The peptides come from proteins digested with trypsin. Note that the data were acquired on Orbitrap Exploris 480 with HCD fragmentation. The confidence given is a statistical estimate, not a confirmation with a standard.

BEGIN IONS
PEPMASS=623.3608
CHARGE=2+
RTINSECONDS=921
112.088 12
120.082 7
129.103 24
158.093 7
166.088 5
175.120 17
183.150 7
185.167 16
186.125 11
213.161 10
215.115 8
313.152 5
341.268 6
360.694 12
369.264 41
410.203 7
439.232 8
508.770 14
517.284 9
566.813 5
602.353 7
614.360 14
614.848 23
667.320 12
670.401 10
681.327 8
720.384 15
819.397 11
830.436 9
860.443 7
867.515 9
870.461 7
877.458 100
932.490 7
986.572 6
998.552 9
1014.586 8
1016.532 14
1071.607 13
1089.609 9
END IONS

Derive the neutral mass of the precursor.
1244.707 Da, which is the difference m/z − 1.00728 multiplied by 2.

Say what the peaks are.
- y1 +R, 175.12
- y7, 667.32
- y9 +PL, 877.46
- y9^2, 439.23
- y10^2 +R, 517.28
- y11^2 +V, 566.81
- b2 +IV, 213.16
- b3 +R, 369.26
- b9, 867.52
- b10 +F, 1014.59
- b11 +G, 1071.61
- y1-NH3, 158.09
- y2-NH3, 215.12
- y9-NH3, 860.44
- y10-NH3, 1016.53
- y10-NH3^2, 508.77
- a2, 185.17
- a3, 341.27
- precursor-H2O^2, 614.36
- precursor-NH3^2, 614.85
- imm R-NH3, 112.09
- imm F, 120.08

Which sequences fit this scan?
IVRPLGSGSFGR (prob. 0.99)

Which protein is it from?
Acylase ACY 1 (DEACI_1130, A0A8S0XVS0), residues 497 to 508.

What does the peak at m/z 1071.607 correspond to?
You are looking at b11 at m/z 1071.607, which corresponds to the first 11 residues (IVRPLGSGSFG), charge 1+.

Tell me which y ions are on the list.
y1, y7, y9, y10 and y11.